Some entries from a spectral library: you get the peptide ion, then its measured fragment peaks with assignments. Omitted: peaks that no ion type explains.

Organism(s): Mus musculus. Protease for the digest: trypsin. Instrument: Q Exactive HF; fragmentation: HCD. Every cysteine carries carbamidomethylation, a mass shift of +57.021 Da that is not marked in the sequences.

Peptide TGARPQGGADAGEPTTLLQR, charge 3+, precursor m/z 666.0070
129.0649	5	int GA
159.0756	16	b2
171.1120	14	int PT-CO
175.1183	27	y1
187.0697	22	int AD
199.1076	5	int PT
303.1768	10	y2
414.7487	16	y7(2+)
416.2586	14	y3
456.2184	6	b10(2+)
529.3428	12	y4
630.3928	26	y5
725.3632	5	b8
731.4377	24	y6
796.3977	9	b9
828.4894	100	y7
911.4274	40	b10
982.4572	5	b11
1014.5466	15	y9
1039.4884	24	b12
1140.5297	13	a13
1168.5265	32	b13
Estimated confidence: 0.99

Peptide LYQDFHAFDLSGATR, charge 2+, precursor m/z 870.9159
120.0806	25	imm F
136.0751	55	imm Y
175.1182	32	y1
244.0917	28	int QD
249.1584	48	a2
277.1534	31	b2
285.1326	17	int FH
292.1272	16	int YQ
404.2214	7	y4
407.1526	17	int YQD
491.2537	18	y5
520.2365	25	b4
537.7670	18	y10(2+)
604.3399	55	y6
719.3656	32	y7
724.3336	19	b13-H2O(2+)
776.3687	14	a6
804.3640	17	b6
814.3765	14	y14(2+)
866.4327	65	y8
875.3950	11	b7
937.4669	100	y9
1074.5287	83	y10
1137.4857	15	b9
1138.4965	17	b9 isotope
1221.5811	24	y11
1336.6190	31	y12
1337.6033	11	b11
Estimated confidence: 0.99

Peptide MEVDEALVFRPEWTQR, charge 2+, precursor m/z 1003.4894
120.0802	10	imm F
175.1183	81	y1
227.1013	11	int PE
233.0934	16	a2
261.0891	49	b2
286.1488	9	y2-NH3
590.3039	54	y4
675.2624	18	b6
701.8860	43	y11(2+)
766.4025	100	y12(2+)
788.3520	10	b7
816.3940	48	y6
873.4479	38	y14(2+)
955.4707	11	y7-NH3
994.4905	18	precursor-H2O(2+)
994.9794	19	precursor-NH3(2+)
1102.5372	38	y8-NH3
1190.5701	21	b10
1201.6045	39	y9-NH3
1314.6775	24	y10-NH3
1385.7292	19	y11-NH3
1416.6614	24	b12
Estimated confidence: 0.99